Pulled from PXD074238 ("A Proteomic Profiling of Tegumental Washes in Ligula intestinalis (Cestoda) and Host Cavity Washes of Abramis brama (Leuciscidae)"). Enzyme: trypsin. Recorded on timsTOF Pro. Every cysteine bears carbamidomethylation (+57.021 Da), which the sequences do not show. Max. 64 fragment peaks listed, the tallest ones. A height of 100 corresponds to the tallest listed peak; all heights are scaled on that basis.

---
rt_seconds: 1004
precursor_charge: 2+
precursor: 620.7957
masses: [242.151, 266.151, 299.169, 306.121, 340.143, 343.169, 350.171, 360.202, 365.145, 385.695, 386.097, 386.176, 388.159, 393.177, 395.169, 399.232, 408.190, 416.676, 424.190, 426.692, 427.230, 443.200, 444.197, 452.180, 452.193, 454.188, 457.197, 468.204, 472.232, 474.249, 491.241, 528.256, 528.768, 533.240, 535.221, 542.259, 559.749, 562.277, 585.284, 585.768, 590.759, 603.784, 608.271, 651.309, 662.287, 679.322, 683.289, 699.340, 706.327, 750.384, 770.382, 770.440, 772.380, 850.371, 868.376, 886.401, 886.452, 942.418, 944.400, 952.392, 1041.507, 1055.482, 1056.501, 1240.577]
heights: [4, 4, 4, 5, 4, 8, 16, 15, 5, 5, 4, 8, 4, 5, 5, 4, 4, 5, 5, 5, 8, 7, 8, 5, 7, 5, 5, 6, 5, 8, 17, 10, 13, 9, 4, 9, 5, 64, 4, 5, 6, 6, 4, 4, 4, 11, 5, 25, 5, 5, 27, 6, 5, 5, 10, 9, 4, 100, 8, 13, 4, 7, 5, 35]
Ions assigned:
299.169: b3
340.143: int. HAM
343.169: y3-NH3
350.171: y6 2+
360.202: y3
385.695: y7 2+
395.169: int. DAHA
443.200: y8 2+
454.188: b5-NH3
491.241: y4
528.256: y10 2+
542.259: b6
562.277: y5
585.284: y11 2+
662.287: b7-NH3
679.322: b7
699.340: y6
770.382: y7
868.376: y8-NH3
942.418: y9
Proposed sequence: ANIGDAHAMGQR
Estimated probability: 99%
Alternatives: nothing close
PTMs: none
Chemical formula: C49H81N19O17S
Explained intensity: 55%
Cleavages seen: 9 of 11
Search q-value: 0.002
Observed mass: 1239.577 Da
Order not fixed by the main ion series: G10-R12